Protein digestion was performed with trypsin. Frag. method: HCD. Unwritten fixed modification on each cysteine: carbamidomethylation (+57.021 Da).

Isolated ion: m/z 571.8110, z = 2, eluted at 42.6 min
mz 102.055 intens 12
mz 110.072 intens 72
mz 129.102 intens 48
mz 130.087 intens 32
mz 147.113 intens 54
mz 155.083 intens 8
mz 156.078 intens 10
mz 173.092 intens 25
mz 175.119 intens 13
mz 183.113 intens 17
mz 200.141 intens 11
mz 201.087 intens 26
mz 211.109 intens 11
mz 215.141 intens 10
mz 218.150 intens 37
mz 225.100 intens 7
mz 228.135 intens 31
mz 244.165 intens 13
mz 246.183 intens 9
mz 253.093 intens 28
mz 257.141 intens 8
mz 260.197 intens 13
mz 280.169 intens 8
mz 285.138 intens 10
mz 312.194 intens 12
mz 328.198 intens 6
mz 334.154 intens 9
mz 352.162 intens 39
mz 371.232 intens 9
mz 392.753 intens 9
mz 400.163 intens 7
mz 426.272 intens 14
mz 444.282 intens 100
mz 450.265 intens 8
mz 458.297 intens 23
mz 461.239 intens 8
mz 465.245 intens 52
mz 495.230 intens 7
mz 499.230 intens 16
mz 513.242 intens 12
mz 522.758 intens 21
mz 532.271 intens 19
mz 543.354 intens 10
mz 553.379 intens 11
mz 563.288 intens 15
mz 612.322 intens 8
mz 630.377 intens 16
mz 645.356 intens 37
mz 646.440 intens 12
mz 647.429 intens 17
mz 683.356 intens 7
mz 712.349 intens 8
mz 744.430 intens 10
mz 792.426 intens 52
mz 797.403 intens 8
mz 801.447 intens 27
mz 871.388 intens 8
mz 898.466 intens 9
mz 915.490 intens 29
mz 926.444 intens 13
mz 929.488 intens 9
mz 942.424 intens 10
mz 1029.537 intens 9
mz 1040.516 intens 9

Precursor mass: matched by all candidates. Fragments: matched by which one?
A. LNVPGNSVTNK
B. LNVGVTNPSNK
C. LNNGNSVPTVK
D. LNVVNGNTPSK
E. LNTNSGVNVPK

C. b and y ions matched in the spectrum: 4 for A, 4 for B, 11 for C, 5 for D and 5 for E.

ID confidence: 99%
Peak annotations:
129.102 → y1-H2O
130.087 → y1-NH3
147.113 → y1
200.141 → a2
211.109 → b2-NH3
228.135 → b2
246.183 → y2
426.272 → y4-H2O
444.282 → y4
495.230 → b5-H2O
513.242 → b5
543.354 → y5
630.377 → y6
744.430 → y7
801.447 → y8
898.466 → y9-NH3
915.490 → y9
1029.537 → y10